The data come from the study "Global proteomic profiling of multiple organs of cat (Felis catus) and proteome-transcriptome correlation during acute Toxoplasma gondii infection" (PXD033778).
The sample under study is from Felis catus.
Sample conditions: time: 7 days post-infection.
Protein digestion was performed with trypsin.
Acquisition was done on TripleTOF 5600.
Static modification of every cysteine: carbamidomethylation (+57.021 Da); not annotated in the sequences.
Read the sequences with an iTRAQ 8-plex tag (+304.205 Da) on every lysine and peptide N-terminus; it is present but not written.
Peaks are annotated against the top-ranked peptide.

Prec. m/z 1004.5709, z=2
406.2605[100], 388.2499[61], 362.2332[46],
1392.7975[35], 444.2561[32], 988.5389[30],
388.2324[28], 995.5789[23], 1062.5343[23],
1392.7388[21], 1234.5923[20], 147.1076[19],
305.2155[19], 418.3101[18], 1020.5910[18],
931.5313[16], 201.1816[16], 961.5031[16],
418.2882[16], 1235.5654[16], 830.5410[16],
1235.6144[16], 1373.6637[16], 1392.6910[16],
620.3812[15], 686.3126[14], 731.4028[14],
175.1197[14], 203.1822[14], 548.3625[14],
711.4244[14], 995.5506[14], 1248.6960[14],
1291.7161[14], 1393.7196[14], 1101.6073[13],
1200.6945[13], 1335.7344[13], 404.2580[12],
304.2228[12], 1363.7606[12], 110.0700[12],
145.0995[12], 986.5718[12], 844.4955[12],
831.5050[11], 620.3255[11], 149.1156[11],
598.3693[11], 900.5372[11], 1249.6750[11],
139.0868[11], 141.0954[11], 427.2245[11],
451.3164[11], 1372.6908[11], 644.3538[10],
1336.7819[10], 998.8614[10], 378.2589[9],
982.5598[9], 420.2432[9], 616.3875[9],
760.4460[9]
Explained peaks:
175.12  y1
378.26  a1
406.26  b1
427.22  y4-NH3
444.26  y4
616.39  b3
731.40  y7
760.45  b5
844.50  y8
931.53  y9
988.54  y10
995.58  precursor-H2O 2+
1020.59  b7
1101.61  y11
1248.70  y12
1335.73  y13
1392.74  y14
Matches:
1) TPIGSFLGSLSSLPATR | secure, 99%
Calculated mass: 2007.1307 Da | Share of listed intensity explained: 32% | Bond coverage: 11 of 16 | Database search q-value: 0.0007 | Source protein: Acetyl-CoA acetyltransferase, mitochondrial (ACAT1, A0ABI7XE45) | Residues whose order the peaks leave open: P2-I3, S11-L13, P14-T16